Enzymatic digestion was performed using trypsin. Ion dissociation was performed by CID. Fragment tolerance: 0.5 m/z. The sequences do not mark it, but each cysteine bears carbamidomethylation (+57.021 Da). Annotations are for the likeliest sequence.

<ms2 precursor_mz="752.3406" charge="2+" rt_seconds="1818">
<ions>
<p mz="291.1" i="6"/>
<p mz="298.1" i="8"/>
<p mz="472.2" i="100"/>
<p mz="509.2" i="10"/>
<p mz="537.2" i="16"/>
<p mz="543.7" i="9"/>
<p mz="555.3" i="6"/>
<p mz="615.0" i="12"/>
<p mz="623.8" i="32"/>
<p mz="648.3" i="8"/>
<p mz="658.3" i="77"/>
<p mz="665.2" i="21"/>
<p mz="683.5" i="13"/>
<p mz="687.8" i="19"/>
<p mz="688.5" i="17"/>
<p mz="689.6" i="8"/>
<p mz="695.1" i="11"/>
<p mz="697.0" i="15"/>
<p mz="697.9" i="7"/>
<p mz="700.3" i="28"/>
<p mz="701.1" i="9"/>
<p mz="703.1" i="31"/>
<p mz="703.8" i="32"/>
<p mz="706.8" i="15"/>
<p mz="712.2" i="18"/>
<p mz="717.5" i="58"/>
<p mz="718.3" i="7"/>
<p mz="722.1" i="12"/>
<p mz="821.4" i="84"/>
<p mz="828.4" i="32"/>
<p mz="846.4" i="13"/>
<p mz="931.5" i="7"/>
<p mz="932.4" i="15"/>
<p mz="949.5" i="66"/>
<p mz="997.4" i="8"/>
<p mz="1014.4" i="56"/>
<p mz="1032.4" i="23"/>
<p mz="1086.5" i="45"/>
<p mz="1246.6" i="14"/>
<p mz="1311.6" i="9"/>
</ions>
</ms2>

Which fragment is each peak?
y4 at 472.2, b4-H2O at 537.2, y8++ at 543.7, b4 at 555.3, y9++ at 623.8, y5 at 658.3, b5-H2O or b10++ at 665.2, y10++ at 687.8, y6 at 821.4, b6-H2O at 828.4, b6 at 846.4, y7-H2O at 931.5, y7-NH3 at 932.4, y7 at 949.5, b7-H2O at 1014.4, b7 at 1032.4, y8 at 1086.5, y9 at 1246.6, b10-H2O at 1311.6

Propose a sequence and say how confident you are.
EKCHQYWPAER
Confidence in the match: confident, 99%

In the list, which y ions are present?
y4, y5, y6, y7, y8, y9 and y10.